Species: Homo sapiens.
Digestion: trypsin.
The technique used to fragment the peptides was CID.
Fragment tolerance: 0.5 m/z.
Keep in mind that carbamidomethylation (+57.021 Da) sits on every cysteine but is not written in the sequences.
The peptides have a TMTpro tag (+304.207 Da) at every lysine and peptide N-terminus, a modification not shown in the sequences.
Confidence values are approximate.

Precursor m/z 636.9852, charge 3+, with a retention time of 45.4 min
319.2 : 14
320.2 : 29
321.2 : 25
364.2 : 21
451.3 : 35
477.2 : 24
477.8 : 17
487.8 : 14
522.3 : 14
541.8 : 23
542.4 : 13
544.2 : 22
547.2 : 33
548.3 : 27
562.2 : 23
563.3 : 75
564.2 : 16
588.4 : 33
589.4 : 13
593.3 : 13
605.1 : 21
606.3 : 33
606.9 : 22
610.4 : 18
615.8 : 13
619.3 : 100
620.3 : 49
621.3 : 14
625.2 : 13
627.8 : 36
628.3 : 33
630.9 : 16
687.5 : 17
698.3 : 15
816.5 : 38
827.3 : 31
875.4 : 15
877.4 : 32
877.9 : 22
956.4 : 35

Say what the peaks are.
698.3 = y5, 827.3 = y6 +E, 956.4 = y7 +E, 547.2 = y8++ +H, 588.4 = b3 +AIV, 687.5 = b4 +V, 816.5 = b5 +E, 477.2 = b6++ +H, 541.8 = b7++ +E, 606.3 = b8++ +E, 589.4 = b3 iso1

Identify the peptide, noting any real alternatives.
AIVVEHEEFESCR (0.99)

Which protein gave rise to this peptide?
Centriole and centriolar satellite protein OFD1 (OFD1, O75665), residues 492 to 504.

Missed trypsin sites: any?
Missed cleavages: none.